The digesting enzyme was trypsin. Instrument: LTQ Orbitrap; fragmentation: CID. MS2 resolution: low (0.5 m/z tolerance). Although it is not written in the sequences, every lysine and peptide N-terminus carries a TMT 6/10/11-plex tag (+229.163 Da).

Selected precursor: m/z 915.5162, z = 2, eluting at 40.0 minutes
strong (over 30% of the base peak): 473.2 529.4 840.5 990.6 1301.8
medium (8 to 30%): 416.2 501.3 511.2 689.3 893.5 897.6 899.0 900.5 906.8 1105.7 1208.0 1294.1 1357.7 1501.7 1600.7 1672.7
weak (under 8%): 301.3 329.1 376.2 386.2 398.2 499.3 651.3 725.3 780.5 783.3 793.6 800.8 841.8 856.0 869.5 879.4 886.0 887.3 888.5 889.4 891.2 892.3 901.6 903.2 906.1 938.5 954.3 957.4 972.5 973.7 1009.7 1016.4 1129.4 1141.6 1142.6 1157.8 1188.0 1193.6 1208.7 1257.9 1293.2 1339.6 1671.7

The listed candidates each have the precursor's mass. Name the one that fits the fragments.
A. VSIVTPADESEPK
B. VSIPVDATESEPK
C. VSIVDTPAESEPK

The answer is B, VSIPVDATESEPK. b and y ions matched: 12 for A, 15 for B and 12 for C.

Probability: 0.99
Ion assignments: 376.2 y1, 473.2 y2, 689.3 y4, 990.6 y7, 1105.7 y8, 1301.8 y10, 651.3 y10++, 1501.7 y12, 329.1 b1, 416.2 b2, 529.4 b3, 725.3 b5, 840.5 b6, 1141.6 b9, 1357.7 b11, 972.5 y7-H2O, 398.2 b2-H2O, 511.2 b3-H2O, 893.5 b7-H2O, 1339.6 b11-H2O, 301.3 a1, 501.3 a3, 906.8 p-H2O++, 973.7 y7-H2O isotope, 1142.6 b9 isotope